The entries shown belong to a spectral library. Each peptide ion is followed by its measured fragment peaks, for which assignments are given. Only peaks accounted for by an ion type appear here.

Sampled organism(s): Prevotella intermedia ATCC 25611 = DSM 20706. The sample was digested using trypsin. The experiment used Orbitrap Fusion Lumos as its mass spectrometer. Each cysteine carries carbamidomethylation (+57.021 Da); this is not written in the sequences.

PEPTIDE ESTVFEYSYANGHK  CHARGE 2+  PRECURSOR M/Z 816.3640
[120.080,7] (immonium F)
[129.102,3] (y1-H2O)
[147.113,3] (y1)
[173.128,13] (TV-CO internal)
[189.087,6] (a2)
[195.087,4] (GH internal)
[199.071,15] (b2-H2O)
[201.123,7] (TV internal)
[217.082,4] (b2)
[219.149,3] (VF-CO internal)
[247.144,7] (VF internal)
[249.123,6] (FE-CO internal)
[266.161,4] (y2-H2O)
[277.118,22] (FE internal)
[284.171,11] (y2)
[300.119,72] (b3-H2O)
[318.129,22] (b3)
[341.193,15] (y3)
[376.186,6] (VFE internal)
[389.202,10] (a4)
[399.187,29] (b4-H2O)
[417.198,6] (b4)
[438.209,4] (y4-NH3)
[440.181,5] (FEY internal)
[455.236,18] (y4)
[509.244,3] (y5-NH3)
[526.273,21] (y5)
[546.255,9] (b5-H2O)
[608.272,5] (y10++)
[675.295,3] (b6-H2O)
[689.335,19] (y6)
[758.356,6] (y7-H2O)
[759.346,5] (y7-NH3)
[776.367,50] (y7)
[921.418,8] (y8-H2O)
[922.403,9] (y8-NH3)
[939.430,62] (y8)
[1050.461,13] (y9-H2O)
[1068.472,52] (y9)
[1197.529,11] (y10-H2O)
[1198.524,13] (y10-NH3)
[1215.540,100] (y10)
[1314.608,16] (y11)
Reliability: fairly high